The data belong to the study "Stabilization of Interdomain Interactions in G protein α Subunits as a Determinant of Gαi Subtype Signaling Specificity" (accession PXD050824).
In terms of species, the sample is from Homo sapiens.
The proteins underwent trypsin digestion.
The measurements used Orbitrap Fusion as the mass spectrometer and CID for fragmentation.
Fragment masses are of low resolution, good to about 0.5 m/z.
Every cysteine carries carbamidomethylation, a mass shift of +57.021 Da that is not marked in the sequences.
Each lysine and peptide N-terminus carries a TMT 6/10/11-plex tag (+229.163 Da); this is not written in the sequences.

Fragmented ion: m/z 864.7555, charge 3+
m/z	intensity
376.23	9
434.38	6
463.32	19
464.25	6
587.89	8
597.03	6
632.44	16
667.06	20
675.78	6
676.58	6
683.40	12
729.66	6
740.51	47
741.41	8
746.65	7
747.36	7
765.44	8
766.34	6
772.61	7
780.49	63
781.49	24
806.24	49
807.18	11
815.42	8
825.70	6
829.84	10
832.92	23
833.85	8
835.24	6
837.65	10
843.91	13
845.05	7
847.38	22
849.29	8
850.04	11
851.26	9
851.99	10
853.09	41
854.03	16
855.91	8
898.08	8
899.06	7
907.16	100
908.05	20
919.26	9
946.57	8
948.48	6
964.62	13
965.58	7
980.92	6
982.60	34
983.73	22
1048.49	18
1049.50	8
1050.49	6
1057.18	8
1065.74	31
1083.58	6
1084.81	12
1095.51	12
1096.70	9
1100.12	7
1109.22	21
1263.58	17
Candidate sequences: {"AESECLESGASFLDSPGYSK": 0.99}
PTMs: only the fixed ones; Cleavages seen: 12 of 19; Protein: Rho GTPase-activating protein 32 (ARHGAP32, A7KAX9); Protein positions: 807-826; Residues the ladder does not order: A1-L6, G9-A10, G17-Y18
Matched peaks:
376.23	9	y1
434.38	6	y6++
463.32	19	y2
464.25	6	y2 M+1
587.89	8	?
597.03	6	?
632.44	16	b10++
667.06	20	b11-H2O++
675.78	6	b11++
676.58	6	?
683.40	12	y4
729.66	6	y12++
740.51	47	b12-H2O++
741.41	8	?
746.65	7	?
747.36	7	?
765.44	8	?
766.34	6	?
772.61	7	?
780.49	63	y5
781.49	24	y5 M+1
806.24	49	b13++ or b5
807.18	11	?
815.42	8	?
825.70	6	?
829.84	10	?
832.92	23	?
833.85	8	?
835.24	6	?
837.65	10	y14++
843.91	13	?
845.05	7	?
847.38	22	?
849.29	8	?
850.04	11	?
851.26	9	?
851.99	10	?
853.09	41	?
854.03	16	?
855.91	8	?
898.08	8	b15-H2O++
899.06	7	?
907.16	100	b15++
908.05	20	?
919.26	9	?
946.57	8	b16-H2O++
948.48	6	?
964.62	13	?
965.58	7	?
980.92	6	?
982.60	34	y7
983.73	22	y7 M+1
1048.49	18	b7
1049.50	8	b7 M+1
1050.49	6	?
1057.18	8	?
1065.74	31	b18++
1083.58	6	?
1084.81	12	?
1095.51	12	y8
1096.70	9	y8 M+1
1100.12	7	b19-H2O++
1109.22	21	b19++
1263.58	17	b10